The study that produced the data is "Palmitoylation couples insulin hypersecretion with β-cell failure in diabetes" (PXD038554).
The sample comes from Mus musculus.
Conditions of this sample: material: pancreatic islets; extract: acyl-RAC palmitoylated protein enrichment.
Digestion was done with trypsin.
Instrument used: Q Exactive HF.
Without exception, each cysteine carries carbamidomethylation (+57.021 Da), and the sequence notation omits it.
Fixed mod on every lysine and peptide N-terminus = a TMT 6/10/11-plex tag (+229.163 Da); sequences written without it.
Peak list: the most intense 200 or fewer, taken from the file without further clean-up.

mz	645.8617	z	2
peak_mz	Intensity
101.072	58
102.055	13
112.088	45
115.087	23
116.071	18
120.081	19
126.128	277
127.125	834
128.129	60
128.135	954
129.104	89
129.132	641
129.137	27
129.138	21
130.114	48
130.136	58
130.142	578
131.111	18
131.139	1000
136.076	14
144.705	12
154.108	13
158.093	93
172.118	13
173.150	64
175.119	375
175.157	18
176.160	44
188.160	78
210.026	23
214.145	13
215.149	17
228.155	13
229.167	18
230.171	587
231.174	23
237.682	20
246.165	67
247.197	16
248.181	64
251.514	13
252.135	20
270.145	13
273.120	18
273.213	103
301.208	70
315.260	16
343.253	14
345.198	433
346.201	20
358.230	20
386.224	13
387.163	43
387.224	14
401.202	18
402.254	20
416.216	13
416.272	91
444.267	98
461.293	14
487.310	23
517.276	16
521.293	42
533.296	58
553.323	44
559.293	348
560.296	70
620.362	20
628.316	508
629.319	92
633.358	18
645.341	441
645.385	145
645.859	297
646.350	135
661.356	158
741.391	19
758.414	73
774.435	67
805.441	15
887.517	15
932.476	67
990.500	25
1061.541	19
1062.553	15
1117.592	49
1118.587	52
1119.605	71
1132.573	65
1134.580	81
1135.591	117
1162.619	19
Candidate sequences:
- ATMQILNDR	99%
Modified residues: only the fixed ones | Precursor error: +9.6 ppm | Taxon: Mus musculus | Measured neutral mass: 1289.709 Da | Residues the ladder does not order: N7-D8
Annotation:
  101.072 Q immonium
  112.088 R-NH3 immonium
  126.128 reporter ion
  127.125 reporter ion
  128.129 reporter ion
  128.135 reporter ion
  129.132 reporter ion
  129.137 reporter ion
  129.138 reporter ion
  130.136 reporter ion
  130.142 reporter ion
  131.139 reporter ion
  158.093 y1-NH3
  175.119 y1
  230.171 intact tag
  231.174 intact tag M+1
  273.120 y2-NH3
  273.213 a1
  301.208 b1
  387.163 y3-NH3
  402.254 b2
  517.276 y4
  533.296 b3
  633.358 a4
  645.859 p 2+
  661.356 b4
  741.391 y6-NH3
  758.414 y6
  774.435 b5
  887.517 b6
  990.500 y8